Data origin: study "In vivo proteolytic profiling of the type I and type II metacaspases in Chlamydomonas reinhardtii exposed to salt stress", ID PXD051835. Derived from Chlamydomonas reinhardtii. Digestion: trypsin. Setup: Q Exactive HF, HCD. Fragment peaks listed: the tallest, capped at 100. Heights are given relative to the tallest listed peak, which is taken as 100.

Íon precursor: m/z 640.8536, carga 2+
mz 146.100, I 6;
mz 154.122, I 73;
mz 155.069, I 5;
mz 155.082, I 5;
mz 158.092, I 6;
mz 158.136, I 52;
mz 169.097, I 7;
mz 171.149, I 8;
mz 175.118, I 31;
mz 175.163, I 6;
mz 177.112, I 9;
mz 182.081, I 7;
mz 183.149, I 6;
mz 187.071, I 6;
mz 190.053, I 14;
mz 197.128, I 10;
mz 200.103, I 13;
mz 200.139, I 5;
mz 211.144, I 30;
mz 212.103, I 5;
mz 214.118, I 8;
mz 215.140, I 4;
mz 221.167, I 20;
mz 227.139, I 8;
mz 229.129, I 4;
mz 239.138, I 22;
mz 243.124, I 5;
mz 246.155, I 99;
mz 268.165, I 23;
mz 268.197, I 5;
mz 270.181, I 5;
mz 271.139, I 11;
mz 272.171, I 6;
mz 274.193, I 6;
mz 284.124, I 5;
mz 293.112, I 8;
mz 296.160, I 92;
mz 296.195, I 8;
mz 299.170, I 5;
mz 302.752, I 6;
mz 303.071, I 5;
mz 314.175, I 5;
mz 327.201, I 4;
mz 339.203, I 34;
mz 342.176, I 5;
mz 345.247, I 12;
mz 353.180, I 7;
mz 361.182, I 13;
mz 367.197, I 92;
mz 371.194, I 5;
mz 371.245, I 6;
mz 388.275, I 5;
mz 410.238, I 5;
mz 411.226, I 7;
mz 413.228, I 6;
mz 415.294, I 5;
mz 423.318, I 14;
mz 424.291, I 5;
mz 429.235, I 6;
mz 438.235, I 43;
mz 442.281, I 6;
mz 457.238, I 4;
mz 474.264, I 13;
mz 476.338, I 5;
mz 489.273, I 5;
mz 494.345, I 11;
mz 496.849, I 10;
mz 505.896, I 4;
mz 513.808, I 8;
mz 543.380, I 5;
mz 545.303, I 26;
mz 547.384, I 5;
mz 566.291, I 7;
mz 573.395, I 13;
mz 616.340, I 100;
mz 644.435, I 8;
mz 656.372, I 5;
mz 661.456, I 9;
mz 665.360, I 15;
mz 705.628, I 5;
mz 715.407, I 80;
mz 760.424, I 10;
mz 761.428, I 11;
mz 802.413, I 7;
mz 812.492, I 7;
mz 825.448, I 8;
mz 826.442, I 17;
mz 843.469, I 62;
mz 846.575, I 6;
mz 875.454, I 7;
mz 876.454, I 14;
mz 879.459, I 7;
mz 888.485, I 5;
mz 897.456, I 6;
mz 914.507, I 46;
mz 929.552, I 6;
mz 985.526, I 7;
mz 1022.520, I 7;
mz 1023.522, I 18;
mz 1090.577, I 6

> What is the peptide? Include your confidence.
(pyro)-QLAAAQVAALDAR (near certain, 99%)

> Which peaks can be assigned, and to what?
616.340 (y6) | 246.155 (y2) | 296.160 (b3) | 367.197 (b4) | 715.407 (y7) | 843.469 (y8) | 914.507 (y9) | 438.235 (b5) | 339.203 (a4) | 175.118 (y1) | 545.303 (y5) | 268.165 (a3) | 826.442 (y8-NH3) | 665.360 (b7) | 474.264 (y4) | 361.182 (y3) | 200.103 (internal AQ) | 271.139 (internal AAQ) | 197.128 (a2) | 825.448 (y8-H2O) | 214.118 (internal AAA) | 566.291 (b6) | 158.092 (y1-NH3) | 187.071 (internal DA) | 413.228 (y8-H2O 2+) | 371.194 (internal AALD) | 410.238 (a5) | 342.176 (internal AAAQ) | 299.170 (internal AQV) | 229.129 (y2-NH3) | 457.238 (y4-NH3) | 327.201 (internal LAAA)

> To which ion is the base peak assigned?
The signal at m/z 616.340 is annotated y6: the last 6 residues (AALDAR), charge 1+.

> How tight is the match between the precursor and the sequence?
+3.3 ppm, based on a calculated m/z of 640.8515.